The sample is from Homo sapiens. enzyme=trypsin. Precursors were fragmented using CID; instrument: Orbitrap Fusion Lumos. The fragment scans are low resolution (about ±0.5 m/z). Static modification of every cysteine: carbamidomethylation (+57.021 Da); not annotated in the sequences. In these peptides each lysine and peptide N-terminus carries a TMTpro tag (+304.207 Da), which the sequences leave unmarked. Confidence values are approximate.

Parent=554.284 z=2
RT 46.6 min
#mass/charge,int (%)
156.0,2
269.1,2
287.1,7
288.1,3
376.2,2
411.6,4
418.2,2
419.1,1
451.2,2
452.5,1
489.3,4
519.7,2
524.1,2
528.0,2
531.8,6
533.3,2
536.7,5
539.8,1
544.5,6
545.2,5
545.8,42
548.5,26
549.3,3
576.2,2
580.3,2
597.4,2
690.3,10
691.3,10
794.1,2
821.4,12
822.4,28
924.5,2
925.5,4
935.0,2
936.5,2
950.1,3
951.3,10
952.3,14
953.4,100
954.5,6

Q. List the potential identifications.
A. {"ALSNMMH": "99%"}

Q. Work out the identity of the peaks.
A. 156.0: y1, 287.1: y2, 489.3: b2, 545.2: parent-18^2, 548.5: a3, 690.3: b4, 821.4: b5, 952.3: b6

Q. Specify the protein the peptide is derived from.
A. Troponin T, cardiac muscle (TNNT2, P45379), residues 187 to 193.

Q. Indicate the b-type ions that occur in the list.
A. b2, b4, b5 and b6.